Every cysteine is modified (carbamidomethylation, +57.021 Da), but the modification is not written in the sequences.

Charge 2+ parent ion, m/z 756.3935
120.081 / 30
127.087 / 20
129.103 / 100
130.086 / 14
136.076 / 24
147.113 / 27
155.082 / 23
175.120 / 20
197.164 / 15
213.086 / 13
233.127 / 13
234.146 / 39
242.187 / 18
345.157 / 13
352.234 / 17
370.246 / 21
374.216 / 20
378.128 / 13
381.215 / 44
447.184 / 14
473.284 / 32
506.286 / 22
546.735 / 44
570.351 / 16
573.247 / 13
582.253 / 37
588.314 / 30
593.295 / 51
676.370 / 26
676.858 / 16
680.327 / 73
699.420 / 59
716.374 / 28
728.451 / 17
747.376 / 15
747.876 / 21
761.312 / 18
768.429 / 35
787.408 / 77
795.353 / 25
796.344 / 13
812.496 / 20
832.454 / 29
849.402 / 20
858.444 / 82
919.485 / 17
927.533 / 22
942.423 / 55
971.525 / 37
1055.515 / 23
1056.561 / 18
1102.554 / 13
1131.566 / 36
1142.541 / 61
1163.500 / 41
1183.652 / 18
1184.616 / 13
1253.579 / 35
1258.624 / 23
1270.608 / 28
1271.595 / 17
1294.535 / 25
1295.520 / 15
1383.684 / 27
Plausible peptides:
- KLQSLFDSPDFSK - 99%
Modified residues: none; Mass error: +3.8 ppm; Matched intensity: 47%; Protein match: Pigment epithelium-derived factor (SERPINF1, P36955); Residues: 333-345; Precursor neutral mass: 1510.772 Da; Order taken from the database: P9-D10
Peak identities: 120.081 is imm. F, 129.103 is y1-H2O, 130.086 is y1-NH3, 147.113 is y1, 213.086 is int. PD, 234.146 is y2, 242.187 is b2, 352.234 is b3-H2O, 370.246 is b3, 381.215 is y3, 593.295 is y5, 680.327 is y6, 699.420 is b6-H2O, 747.876 is p-NH3++, 795.353 is y7, 832.454 is b7, 919.485 is b8, 942.423 is y8, 1055.515 is y9, 1131.566 is b10, 1142.541 is y10, 1253.579 is y11-NH3, 1270.608 is y11, 1383.684 is y12

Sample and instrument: Species of origin: Homo sapiens. Fragmentation was done with HCD.